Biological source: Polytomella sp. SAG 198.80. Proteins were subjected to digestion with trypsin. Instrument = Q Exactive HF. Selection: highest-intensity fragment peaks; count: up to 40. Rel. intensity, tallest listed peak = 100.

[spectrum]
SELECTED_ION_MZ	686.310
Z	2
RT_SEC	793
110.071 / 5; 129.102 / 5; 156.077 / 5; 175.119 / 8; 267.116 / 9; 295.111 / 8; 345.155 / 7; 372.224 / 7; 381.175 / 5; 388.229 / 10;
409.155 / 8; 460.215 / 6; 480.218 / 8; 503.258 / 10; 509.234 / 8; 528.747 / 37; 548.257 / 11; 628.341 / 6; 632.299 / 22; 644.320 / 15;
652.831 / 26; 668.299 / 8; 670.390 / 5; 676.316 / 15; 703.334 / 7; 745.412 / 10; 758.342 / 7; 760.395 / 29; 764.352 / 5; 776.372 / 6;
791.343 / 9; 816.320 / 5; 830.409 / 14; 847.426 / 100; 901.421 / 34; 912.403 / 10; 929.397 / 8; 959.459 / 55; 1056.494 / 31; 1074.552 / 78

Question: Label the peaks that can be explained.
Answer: [(110.071, "imm. H"), (156.077, "y1"), (480.218, "y10 2+"), (528.747, "y11 2+"), (548.257, "y5"), (676.316, "y7"), (791.343, "y8"), (1056.494, "y11")]

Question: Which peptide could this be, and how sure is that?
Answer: EWPPADGAPASHH
Estimated confidence: almost certain, 99%

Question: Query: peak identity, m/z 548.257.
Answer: The ion y5 gives the peak at m/z 548.257; it corresponds to the last 5 residues (PASHH), charge 1+.